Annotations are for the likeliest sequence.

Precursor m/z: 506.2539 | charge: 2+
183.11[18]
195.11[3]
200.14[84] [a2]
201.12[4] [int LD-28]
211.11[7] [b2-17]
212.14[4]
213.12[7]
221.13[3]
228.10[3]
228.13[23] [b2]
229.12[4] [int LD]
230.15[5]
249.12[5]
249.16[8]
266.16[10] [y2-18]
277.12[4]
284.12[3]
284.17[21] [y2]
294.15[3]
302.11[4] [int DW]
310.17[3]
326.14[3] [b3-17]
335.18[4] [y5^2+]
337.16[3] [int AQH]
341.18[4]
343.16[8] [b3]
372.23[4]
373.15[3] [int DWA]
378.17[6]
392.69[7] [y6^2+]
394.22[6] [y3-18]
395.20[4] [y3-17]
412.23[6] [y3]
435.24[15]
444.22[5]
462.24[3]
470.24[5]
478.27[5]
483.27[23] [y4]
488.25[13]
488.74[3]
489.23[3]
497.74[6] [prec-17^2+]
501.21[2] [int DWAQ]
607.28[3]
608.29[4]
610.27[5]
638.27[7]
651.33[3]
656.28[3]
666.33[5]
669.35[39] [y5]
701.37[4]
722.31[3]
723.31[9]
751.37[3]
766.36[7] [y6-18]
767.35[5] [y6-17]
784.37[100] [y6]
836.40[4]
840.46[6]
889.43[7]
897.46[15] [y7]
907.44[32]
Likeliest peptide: NLDWAQHK
Assignment confidence: confident, 99%
Could also be: none
Modifications: none
Monoisotopic mass: 1010.4934 Da
Matched intensity: 63%
Bonds covered: 6 of 7
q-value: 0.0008
Source protein: Nucleoporin NIC96 (NIC96, P34077)
Organism: Saccharomyces cerevisiae
Peptide ends: one end was not made by the enzyme

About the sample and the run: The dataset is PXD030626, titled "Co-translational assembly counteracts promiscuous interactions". The sample was taken from Saccharomyces cerevisiae. Protein cleavage by trypsin. MS/MS acquired on Orbitrap Fusion Lumos. Charge deconvolution was applied to those fragments whose charge was readable.